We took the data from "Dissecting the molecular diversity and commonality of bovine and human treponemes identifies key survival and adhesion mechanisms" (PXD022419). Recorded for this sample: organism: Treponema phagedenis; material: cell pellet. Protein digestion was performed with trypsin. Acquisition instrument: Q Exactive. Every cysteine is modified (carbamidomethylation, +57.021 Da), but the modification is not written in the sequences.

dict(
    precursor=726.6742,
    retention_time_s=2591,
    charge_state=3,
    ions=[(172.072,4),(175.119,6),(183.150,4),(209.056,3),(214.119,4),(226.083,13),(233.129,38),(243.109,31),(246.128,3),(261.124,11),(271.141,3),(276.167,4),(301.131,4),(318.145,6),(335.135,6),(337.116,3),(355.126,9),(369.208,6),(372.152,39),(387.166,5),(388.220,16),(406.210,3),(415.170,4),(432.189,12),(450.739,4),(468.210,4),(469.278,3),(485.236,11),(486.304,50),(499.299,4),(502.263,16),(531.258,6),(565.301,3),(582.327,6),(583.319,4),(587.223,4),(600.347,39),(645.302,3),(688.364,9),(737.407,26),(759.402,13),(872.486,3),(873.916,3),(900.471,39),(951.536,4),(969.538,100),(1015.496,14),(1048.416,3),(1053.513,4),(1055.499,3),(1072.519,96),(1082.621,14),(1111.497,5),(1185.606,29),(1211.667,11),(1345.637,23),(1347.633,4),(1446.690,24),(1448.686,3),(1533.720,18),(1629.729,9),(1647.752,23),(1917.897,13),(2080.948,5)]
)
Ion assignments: 175.119 is y1 +R, 276.167 is y2 +T, 486.304 is y4 +PI, 600.347 is y5 +N, 737.407 is y6 +H, 369.208 is y6^2, 900.471 is y7 +Y, 450.739 is y7^2, 1015.496 is y8 +D, 1072.519 is y9 +G, 1185.606 is y10 +I, 1345.637 is y11 +C, 1446.690 is y12 +T, 1533.720 is y13 +S, 1647.752 is y14 +N, 873.916 is y15^2 +V, 1917.897 is y17 +GN, 2080.948 is y18 +Y, 261.124 is b2 +PY, 318.145 is b3 +G, 432.189 is b4 +N, 531.258 is b5 +V, 645.302 is b6 +N, 469.278 is y4-NH3, 583.319 is y5-NH3, 1055.499 is y9-NH3, 233.129 is a2, 172.072 is int. GN, 214.119 is int. NV, 271.141 is int. GNV, 301.131 is int. YH, 335.135 is int. YGN
Leading candidate: PYGNVNSTCIGDYHNPITR
Probability correct: 0.99
Molecular formula: C93H140N28O31S | Theoretical neutral mass: 2176.9960 Da | Share of listed intensity explained: 59% | Bonds covered: 17 of 18 | Termini: one end was not made by the enzyme